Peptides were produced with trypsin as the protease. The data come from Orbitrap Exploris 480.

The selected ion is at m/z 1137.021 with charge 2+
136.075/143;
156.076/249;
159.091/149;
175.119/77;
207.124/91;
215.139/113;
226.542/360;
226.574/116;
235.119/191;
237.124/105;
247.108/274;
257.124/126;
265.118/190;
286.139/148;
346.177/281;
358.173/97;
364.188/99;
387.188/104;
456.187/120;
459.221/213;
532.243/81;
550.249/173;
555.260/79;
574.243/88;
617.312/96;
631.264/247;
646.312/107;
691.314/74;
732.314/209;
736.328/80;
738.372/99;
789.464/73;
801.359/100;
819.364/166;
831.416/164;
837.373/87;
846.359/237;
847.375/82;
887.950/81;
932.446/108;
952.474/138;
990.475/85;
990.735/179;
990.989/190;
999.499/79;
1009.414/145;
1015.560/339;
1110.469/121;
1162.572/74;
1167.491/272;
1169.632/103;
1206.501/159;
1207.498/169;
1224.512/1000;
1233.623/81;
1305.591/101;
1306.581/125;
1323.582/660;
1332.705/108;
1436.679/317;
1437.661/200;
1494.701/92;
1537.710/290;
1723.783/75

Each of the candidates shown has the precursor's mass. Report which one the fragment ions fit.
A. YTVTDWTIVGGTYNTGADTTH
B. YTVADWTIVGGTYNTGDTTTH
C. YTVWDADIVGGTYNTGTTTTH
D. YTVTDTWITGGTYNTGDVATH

B fits best. Matches among the b and y ions: 5 for A, 21 for B, 9 for C and 4 for D.

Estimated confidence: 99%
Assignments: 136.08 (imm. Y), 156.08 (y1), 159.09 (imm. W), 215.14 (internal-TI), 237.12 (a2), 247.11 (b2-H2O), 257.12 (y2), 265.12 (b2), 286.14 (internal-VAD), 346.18 (b3-H2O), 358.17 (y3), 364.19 (b3), 387.19 (internal-TVAD), 459.22 (y4), 532.24 (b5-H2O), 550.25 (b5), 574.24 (y5), 631.26 (y6), 732.31 (y7), 736.33 (b6), 819.36 (b7-H2O), 837.37 (b7), 846.36 (y8), 932.45 (b8-H2O), 1009.41 (y9), 1110.47 (y10), 1167.49 (y11), 1206.50 (y12-H2O), 1207.50 (y12-NH3), 1224.51 (y12), 1323.58 (y13), 1436.68 (y14), 1537.71 (y15), 1723.78 (y16)